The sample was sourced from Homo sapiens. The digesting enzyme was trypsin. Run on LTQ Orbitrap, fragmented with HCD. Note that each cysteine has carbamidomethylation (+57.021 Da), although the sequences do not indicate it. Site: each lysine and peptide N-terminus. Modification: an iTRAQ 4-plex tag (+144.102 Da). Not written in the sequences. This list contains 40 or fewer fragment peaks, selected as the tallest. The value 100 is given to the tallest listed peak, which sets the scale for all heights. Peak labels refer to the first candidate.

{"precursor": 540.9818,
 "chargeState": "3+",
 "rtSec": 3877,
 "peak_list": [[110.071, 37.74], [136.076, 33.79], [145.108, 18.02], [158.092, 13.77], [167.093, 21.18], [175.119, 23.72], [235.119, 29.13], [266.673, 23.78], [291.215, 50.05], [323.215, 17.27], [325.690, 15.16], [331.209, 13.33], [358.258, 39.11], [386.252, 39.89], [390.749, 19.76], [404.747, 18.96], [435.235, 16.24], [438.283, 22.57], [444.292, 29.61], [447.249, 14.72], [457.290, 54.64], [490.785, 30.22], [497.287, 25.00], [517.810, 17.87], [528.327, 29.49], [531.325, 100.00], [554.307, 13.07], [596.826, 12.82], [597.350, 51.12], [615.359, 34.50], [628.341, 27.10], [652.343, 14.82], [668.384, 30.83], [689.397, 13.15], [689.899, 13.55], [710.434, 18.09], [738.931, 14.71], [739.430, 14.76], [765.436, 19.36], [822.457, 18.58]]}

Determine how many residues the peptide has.
Number of residues: 16.

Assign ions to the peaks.
175.119 (y1 +R), 331.209 (y3 +VG), 444.292 (y4 +I), 531.325 (y5 +S), 668.384 (y6 +H), 765.436 (y7 +P), 822.457 (y8 +G), 447.249 (y9(2+) +A), 386.252 (b3 +AGL), 457.290 (b4 +A), 528.327 (b5 +A), 615.359 (b6 +S), 158.092 (y1-NH3), 325.690 (y6-H2O(2+)), 597.350 (b6-H2O), 710.434 (b7-H2O), 358.258 (a3), 235.119 (int(PH)), 435.235 (int(PHSI)), 110.071 (imm H), 145.108 (cleaved tag)

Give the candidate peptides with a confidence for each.
- AGLAASLAGPHSIVGR (almost certain)

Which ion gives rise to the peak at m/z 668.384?
Ion: y6. m/z: 668.384. Corresponds to the last 6 residues (HSIVGR), charge 1+.

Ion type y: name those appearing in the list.
y1, y3, y4, y5, y6, y7, y8 and y9.